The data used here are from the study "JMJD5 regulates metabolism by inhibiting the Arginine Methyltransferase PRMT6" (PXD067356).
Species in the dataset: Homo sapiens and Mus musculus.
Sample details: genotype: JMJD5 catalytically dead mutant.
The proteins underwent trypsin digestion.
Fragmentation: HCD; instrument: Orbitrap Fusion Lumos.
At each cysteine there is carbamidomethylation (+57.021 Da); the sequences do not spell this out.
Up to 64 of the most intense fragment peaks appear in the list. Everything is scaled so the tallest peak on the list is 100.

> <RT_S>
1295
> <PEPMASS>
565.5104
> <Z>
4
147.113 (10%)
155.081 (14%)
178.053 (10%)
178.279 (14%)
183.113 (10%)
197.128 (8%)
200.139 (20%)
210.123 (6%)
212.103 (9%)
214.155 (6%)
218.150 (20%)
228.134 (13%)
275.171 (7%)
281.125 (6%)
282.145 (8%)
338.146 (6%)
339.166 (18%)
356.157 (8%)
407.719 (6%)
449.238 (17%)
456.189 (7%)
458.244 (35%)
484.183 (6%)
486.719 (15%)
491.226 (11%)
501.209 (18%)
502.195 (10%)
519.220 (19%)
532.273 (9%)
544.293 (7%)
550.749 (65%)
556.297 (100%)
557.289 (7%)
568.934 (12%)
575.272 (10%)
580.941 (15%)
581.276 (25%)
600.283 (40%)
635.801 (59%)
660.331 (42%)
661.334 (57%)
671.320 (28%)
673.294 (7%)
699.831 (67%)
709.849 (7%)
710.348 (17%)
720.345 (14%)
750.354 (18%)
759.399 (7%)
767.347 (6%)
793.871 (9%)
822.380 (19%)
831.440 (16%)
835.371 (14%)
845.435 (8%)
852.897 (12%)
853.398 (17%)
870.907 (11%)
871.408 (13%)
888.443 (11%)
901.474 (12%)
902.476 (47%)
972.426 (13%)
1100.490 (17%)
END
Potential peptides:
  GPNSYPGSTGAAVGAHDACRDAK | very high, 99%
PTMs: only the fixed ones | Calculated mass: 2258.0134 Da | Matched intensity: 51% | Bonds covered: 16 of 22 | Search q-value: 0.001 | Source protein: Afadin (AFDN, P55196) | Protein positions: 1746-1768 | Cleavage: one end was not made by the enzyme | Order taken from the database: G1-P2, N3-S4, G14-A15, A18-D21
Annotated peaks:
147.113,y1
155.081,b2
200.139,y2-H2O
212.103,int. PN
218.150,y2
228.134,int. AVG
338.146,b4-H2O
356.157,b4
486.719,y8++
491.226,a5
501.209,b5-H2O
502.195,b5-NH3
519.220,b5
550.749,y10++
580.941,y18+++
581.276,y18+++ isotope
600.283,y11++
635.801,y12++
671.320,y13++
673.294,b7
699.831,y14++
720.345,y6
750.354,y15++
793.871,y16++
822.380,y17++
835.371,y7
870.907,y18++
871.408,y18++ isotope
972.426,y8
1100.490,y10